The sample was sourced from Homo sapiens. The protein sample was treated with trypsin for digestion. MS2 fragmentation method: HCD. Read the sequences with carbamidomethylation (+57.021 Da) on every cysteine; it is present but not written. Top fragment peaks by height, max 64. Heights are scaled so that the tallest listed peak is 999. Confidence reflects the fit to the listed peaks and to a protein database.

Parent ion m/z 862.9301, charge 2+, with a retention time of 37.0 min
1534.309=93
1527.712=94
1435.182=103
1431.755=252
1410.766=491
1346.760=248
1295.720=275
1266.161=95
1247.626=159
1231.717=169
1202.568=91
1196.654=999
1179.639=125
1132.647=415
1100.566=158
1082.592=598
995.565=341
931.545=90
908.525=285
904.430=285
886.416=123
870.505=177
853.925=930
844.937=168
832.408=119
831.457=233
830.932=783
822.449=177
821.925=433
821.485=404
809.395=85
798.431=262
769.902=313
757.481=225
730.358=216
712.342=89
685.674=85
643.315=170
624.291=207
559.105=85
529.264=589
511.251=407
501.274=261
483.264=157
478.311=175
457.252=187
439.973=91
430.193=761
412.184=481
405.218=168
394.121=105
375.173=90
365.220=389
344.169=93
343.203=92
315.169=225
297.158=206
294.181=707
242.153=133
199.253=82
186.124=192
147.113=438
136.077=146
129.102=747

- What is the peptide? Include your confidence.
  EGKDVNSSSPVM(ox)LAFK (0.99)

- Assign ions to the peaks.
  p-H2O^2 = 853.93 | p-CH4SO^2 = 830.93 | b4 = 430.19 | y1-H2O = 129.10 | y2 = 294.18 | b5 = 529.26 | b4-H2O = 412.18 | y1 = 147.11 | b5-H2O = 511.25 | y3 = 365.22 | y14^2 = 769.90 | b3 = 315.17 | b12^2 = 624.29 | b3-H2O = 297.16 | internal PVM(ox)L = 457.25 | y4 = 478.31 | b6 = 643.32

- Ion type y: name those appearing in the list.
  y1, y2, y3, y4 and y14.

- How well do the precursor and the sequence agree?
  Calculated m/z 862.9298 implies an error of +0.3 ppm.

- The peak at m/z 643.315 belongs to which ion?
  m/z 643.315 is labelled b6, which refers to the first 6 residues (EGKDVN), charge 1+.